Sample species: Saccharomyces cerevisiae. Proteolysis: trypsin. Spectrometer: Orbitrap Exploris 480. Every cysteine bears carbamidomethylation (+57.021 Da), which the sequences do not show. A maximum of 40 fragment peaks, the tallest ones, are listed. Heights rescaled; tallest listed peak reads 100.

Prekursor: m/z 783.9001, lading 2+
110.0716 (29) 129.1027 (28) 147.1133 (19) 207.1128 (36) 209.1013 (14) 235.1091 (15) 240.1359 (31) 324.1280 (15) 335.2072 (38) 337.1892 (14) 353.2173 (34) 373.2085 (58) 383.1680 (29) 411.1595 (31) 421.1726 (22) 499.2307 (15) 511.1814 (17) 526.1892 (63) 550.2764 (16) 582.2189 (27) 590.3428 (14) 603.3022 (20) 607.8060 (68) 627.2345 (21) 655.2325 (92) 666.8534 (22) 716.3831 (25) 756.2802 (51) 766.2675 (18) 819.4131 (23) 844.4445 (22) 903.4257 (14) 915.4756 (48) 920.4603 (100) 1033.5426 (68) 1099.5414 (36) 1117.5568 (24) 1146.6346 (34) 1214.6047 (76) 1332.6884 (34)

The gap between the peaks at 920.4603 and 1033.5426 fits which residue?
That is a gap of 113.0823, so it matches leucine or isoleucine (L/I) (residue mass 113.0841).

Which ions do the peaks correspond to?
- 590.3428: y4
- 819.4131: y6 +ND
- 920.4603: y7 +T
- 1033.5426: y8 +I
- 1146.6346: y9 +L
- 1332.6884: y11 +GE
- 666.8534: y11²⁺
- 235.1091: b2 +AY
- 421.1726: b4 +GE
- 903.4257: y7-NH3
- 207.1128: a2

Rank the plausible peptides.
AYGELITNDKWTR (0.99)

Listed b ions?
b2 and b4.

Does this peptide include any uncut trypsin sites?
The chain stayed uncut after K10, which makes 1.

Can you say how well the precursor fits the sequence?
Calc. m/z 783.8992, error +1.2 ppm.